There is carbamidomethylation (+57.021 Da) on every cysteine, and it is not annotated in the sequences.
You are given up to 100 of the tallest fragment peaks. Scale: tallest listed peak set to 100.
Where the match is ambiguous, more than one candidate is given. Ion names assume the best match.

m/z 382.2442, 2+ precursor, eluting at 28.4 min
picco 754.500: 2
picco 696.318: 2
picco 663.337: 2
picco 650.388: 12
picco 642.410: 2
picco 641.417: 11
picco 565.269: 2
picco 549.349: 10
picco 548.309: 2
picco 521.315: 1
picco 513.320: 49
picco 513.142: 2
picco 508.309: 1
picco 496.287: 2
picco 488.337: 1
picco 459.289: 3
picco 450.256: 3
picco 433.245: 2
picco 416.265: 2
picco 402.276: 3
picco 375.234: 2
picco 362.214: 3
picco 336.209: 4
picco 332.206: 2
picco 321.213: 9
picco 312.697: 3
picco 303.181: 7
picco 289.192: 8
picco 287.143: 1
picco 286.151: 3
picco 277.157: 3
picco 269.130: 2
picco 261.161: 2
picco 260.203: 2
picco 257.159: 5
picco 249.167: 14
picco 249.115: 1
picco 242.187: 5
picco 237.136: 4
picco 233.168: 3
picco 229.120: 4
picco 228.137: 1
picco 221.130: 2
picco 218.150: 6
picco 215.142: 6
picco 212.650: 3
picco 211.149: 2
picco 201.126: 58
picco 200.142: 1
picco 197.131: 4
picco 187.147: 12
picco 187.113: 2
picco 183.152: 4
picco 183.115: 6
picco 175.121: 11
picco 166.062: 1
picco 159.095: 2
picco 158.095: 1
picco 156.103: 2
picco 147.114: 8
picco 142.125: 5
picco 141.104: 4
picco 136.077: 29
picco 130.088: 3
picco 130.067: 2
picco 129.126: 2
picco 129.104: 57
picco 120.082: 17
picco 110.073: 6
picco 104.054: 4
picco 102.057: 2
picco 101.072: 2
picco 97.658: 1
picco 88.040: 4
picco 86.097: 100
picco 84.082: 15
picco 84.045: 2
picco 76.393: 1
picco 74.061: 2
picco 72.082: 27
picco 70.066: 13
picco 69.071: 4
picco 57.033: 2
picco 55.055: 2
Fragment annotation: 147.114: y1 +K | 218.150: y2 +A | 289.192: y3 +A | 402.276: y4 +I | 549.349: y5 +F | 650.388: y6 +T | 215.142: b2 +IT | 362.214: b3 +F | 129.104: y1-H2O | 130.088: y1-NH3 | 200.142: y2-H2O | 201.126: y2-NH3 | 197.131: b2-H2O | 187.147: a2 | 74.061: immonium T | 84.082: immonium K-NH3 | 86.097: immonium L/I | 120.082: immonium F
Leading candidate: ITFIAAK
How sure: 0.98
Competing matches: none
Bond coverage: 6 of 6 | Cleavage: one end was not made by the enzyme

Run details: The origin of the sample is Homo sapiens. The sample: strain: HK-2; material: cells. The sample was digested using trypsin. Instrument: Q Exactive; fragmentation: HCD.